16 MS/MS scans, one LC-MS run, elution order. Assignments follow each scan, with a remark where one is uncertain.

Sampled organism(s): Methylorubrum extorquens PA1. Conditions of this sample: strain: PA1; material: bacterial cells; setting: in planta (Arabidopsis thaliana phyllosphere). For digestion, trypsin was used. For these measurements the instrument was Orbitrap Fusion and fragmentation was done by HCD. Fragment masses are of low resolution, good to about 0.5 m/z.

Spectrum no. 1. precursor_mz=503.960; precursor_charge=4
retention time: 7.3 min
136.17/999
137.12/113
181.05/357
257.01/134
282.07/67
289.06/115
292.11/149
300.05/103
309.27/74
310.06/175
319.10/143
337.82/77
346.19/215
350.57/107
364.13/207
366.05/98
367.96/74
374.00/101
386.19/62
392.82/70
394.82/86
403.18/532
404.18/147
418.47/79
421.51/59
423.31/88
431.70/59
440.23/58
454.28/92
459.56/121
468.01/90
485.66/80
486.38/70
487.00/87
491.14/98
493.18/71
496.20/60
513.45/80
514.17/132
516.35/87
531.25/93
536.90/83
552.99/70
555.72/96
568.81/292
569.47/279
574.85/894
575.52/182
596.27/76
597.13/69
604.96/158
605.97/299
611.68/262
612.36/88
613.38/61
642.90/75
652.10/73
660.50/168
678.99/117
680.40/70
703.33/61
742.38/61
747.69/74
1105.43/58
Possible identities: unidentified

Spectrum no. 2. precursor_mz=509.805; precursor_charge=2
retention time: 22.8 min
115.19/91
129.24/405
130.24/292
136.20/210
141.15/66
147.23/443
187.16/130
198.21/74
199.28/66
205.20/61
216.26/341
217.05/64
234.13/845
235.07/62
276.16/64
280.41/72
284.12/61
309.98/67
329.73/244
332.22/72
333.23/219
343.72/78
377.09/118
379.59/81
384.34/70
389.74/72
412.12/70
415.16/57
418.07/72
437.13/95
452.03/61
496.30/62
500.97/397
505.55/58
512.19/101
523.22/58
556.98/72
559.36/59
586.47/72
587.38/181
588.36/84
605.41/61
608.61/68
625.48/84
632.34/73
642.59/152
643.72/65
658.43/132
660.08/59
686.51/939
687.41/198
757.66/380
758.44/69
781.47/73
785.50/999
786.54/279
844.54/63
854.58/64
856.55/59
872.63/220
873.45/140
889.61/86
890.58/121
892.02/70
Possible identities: none found

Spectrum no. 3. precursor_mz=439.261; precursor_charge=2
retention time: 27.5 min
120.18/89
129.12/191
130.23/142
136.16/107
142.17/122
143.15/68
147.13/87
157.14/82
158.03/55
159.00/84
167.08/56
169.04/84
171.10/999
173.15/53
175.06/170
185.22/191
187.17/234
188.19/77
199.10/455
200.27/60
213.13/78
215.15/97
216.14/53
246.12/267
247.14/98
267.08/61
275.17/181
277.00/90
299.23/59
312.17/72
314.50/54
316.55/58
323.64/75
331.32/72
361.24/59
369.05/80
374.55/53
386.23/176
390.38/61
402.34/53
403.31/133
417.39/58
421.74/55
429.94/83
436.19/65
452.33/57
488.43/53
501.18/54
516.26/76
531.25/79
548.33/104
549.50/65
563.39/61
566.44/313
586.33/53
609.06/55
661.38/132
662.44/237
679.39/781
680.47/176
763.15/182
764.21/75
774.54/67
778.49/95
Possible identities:
1) VVLYQGAK (prob. 95%)
Ion assignments: [(129.12, "y1-H2O"), (136.16, "imm. Y"), (147.13, "y1"), (171.10, "a2"), (199.10, "b2"), (275.17, "y3"), (312.17, "b3"), (386.23, "y4-NH3"), (403.31, "y4"), (548.33, "y5-H2O"), (566.44, "y5"), (586.33, "b5-NH3"), (661.38, "y6-H2O"), (679.39, "y6"), (680.47, "y6 M+1"), (778.49, "y7")]

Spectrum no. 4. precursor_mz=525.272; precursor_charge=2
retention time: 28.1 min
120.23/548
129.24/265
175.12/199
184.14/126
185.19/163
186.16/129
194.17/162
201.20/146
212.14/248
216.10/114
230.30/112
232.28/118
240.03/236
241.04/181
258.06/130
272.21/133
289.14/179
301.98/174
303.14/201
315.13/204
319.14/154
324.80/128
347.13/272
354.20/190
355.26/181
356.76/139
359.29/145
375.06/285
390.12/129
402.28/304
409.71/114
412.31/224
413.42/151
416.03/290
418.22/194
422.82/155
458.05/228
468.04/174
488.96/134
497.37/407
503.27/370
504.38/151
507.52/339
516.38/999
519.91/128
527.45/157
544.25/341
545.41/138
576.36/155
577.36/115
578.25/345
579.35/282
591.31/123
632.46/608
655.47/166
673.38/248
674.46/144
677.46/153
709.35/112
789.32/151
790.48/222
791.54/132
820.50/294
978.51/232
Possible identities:
1) QTFEQIQR (prob. 90%)
Ion assignments: [(120.23, "imm. F"), (175.12, "y1"), (212.14, "b2-H2O"), (303.14, "y2"), (516.38, "parent-H2O++"), (544.25, "y4"), (545.41, "y4 M+1"), (673.38, "y5"), (674.46, "y5 M+1"), (820.50, "y6")]

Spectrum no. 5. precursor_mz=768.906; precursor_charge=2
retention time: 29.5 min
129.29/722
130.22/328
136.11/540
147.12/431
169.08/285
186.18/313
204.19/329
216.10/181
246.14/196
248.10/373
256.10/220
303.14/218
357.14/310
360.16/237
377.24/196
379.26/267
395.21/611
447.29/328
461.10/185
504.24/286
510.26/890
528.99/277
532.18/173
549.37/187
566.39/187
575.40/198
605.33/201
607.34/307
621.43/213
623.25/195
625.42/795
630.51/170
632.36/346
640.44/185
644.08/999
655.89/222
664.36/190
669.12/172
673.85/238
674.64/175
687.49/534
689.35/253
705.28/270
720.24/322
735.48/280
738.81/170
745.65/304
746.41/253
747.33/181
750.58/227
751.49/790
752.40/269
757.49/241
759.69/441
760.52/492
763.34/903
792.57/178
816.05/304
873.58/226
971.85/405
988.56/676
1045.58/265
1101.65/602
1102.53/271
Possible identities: unidentified

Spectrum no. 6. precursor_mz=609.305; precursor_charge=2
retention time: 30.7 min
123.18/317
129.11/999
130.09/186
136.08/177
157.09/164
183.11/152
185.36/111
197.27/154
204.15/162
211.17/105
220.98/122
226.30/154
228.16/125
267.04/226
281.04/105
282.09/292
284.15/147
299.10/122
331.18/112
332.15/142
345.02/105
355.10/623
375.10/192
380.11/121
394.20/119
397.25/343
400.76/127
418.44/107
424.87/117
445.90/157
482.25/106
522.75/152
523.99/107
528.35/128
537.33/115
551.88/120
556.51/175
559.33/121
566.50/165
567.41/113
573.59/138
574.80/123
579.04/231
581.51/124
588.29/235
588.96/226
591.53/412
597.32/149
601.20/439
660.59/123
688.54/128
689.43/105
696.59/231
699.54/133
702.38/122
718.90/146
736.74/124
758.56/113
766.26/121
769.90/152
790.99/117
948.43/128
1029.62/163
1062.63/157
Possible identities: no reliable match

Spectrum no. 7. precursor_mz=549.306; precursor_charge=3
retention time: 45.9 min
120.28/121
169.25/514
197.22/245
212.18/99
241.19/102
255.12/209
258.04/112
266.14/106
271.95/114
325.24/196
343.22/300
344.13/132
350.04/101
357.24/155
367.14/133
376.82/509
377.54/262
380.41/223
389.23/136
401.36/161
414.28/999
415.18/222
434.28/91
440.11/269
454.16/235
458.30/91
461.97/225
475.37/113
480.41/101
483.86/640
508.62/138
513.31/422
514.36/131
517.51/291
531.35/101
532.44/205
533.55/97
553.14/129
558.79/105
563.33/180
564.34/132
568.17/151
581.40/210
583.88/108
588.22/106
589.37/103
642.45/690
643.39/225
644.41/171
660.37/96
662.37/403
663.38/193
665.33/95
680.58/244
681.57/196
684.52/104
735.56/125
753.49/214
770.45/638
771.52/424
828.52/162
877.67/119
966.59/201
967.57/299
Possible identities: none found

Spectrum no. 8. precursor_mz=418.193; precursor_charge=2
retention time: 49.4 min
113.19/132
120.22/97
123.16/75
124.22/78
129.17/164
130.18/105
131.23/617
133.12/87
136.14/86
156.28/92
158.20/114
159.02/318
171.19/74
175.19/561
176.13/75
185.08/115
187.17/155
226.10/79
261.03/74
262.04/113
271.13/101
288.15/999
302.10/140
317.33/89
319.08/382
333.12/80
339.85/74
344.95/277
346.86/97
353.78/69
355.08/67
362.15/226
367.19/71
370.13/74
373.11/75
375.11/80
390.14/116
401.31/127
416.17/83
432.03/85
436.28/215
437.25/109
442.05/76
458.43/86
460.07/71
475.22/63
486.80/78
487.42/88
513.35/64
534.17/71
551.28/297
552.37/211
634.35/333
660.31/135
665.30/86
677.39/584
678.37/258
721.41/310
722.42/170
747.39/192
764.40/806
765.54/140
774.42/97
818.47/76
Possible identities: not identified

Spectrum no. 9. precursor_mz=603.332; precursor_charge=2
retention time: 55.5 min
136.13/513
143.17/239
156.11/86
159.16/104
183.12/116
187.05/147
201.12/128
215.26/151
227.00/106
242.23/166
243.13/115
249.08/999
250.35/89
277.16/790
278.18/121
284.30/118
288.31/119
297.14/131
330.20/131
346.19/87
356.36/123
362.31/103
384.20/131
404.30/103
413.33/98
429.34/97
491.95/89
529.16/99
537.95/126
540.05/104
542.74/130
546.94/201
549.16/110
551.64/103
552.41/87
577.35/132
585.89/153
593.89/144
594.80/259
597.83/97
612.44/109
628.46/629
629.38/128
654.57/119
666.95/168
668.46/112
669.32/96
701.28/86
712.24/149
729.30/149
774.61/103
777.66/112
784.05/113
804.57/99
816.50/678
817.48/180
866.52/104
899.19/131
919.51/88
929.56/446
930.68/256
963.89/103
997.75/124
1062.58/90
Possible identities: unassigned

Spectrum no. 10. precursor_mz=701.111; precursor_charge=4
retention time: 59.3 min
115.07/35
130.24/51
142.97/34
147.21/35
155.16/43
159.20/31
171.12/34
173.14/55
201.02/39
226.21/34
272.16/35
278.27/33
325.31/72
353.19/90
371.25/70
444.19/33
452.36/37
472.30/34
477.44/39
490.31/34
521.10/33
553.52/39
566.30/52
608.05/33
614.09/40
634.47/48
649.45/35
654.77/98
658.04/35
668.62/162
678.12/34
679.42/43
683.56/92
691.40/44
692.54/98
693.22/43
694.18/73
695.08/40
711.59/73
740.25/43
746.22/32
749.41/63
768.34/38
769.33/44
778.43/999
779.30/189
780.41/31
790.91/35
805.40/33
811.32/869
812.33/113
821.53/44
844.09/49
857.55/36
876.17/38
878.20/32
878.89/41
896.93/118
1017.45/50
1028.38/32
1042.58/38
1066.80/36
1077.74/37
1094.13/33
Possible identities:
1) LGTVVSIESPPRAESPRPMPYGMAMK (prob. 85%)
2) anything else (prob. 15%)
Ion assignments: [(147.21, "y1"), (171.12, "b2"), (272.16, "b3"), (278.27, "y2"), (353.19, "b4-H2O"), (371.25, "b4"), (452.36, "b5-H2O"), (654.77, "b13++"), (668.62, "y18+++"), (683.56, "y12++"), (778.43, "y21+++"), (811.32, "b16++ or y22+++"), (896.93, "y25+++")]

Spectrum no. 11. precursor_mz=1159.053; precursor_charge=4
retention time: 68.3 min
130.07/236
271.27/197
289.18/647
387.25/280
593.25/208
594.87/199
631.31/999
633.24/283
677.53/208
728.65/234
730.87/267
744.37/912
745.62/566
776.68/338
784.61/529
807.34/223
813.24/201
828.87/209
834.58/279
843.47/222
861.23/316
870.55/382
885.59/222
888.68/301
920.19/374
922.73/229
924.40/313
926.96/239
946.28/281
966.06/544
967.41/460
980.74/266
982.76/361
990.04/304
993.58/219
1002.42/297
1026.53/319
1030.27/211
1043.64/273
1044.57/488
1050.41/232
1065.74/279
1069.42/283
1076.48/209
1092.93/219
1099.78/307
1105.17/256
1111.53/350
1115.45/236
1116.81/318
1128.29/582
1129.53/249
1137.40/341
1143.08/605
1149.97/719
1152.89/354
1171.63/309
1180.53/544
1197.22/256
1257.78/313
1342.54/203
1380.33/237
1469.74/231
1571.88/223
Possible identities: no reliable match

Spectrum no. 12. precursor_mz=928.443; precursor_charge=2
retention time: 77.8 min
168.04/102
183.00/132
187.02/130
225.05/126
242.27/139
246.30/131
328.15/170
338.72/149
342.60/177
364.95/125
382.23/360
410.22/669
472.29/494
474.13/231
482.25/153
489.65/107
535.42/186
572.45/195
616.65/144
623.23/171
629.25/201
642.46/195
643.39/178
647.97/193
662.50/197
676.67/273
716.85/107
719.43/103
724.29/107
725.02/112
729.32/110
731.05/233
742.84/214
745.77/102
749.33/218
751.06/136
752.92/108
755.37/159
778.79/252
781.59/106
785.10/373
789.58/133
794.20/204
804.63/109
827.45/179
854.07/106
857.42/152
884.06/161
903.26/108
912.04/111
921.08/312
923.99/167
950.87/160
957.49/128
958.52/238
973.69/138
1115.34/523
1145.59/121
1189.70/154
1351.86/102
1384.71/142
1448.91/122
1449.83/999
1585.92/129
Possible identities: no confident match

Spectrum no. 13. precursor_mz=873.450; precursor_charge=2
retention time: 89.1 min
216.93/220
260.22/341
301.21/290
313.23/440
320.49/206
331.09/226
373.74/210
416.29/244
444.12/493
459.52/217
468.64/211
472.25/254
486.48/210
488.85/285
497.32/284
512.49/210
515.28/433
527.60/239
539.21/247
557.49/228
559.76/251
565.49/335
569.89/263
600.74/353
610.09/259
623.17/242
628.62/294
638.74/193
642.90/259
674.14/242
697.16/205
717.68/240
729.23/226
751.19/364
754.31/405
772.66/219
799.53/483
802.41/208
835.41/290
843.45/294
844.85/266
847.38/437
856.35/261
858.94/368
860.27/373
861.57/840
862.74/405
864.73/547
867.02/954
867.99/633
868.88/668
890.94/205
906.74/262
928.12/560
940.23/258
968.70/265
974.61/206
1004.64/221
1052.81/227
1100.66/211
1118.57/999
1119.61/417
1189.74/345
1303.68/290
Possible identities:
1) MGAIALAPVSMAEDLTR (prob. 60%)
2) anything else (prob. 40%)
Ion assignments: [(260.22, "b3"), (416.29, "a5"), (444.12, "b5"), (539.21, "b6-H2O"), (557.49, "b6"), (628.62, "b7"), (835.41, "y7"), (864.73, "parent-H2O++"), (1004.64, "y9-NH3"), (1100.66, "y10-H2O"), (1118.57, "y10"), (1119.61, "y10 M+1"), (1189.74, "y11")]

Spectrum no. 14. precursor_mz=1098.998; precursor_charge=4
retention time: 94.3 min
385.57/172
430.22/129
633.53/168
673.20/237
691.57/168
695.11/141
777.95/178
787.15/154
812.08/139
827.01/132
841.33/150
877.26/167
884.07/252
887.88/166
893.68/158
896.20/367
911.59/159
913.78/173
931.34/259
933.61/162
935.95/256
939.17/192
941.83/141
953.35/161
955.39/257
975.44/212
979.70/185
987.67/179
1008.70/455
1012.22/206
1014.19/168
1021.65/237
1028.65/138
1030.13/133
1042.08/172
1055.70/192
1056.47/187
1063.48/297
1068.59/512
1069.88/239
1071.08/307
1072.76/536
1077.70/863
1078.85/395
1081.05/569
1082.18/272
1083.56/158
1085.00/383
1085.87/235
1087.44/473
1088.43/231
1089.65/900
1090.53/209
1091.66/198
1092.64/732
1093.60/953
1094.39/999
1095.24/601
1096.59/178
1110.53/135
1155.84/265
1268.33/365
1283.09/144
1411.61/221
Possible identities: none found

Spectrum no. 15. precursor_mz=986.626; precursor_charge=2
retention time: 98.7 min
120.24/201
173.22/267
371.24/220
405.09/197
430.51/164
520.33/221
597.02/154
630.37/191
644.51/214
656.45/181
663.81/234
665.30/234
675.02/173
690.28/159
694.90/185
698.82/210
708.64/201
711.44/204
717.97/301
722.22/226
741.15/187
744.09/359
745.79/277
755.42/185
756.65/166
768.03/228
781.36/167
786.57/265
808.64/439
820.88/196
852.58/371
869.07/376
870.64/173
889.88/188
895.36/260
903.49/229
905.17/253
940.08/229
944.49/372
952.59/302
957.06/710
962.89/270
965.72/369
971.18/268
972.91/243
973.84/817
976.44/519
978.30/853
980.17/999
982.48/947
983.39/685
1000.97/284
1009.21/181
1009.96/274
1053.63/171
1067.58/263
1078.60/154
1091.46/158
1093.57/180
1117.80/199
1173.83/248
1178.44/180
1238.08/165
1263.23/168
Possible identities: unassigned

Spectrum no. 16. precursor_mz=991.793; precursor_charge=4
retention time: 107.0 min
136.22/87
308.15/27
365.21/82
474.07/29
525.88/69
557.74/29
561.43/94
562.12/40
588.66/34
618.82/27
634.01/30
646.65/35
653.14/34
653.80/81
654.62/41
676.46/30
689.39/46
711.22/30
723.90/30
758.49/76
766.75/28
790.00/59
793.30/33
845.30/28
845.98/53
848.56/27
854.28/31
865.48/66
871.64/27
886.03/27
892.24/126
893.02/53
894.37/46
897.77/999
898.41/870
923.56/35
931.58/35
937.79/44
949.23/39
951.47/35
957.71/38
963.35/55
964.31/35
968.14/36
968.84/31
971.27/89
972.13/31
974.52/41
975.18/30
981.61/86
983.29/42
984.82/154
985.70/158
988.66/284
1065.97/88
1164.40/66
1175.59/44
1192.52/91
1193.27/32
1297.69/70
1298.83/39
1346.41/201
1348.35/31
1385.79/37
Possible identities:
1) LIGVAAEEASYAVPPIGPVPASAYALAANSELILNDLKR (prob. 90%)
Ion assignments: [(136.22, "imm. Y"), (365.21, "b4-H2O"), (758.49, "y6"), (871.64, "y7"), (897.77, "y26+++"), (923.56, "b10-H2O"), (981.61, "y18++"), (984.82, "y8"), (1065.97, "y20++"), (1175.59, "b12"), (1192.52, "y23++"), (1385.79, "y12")]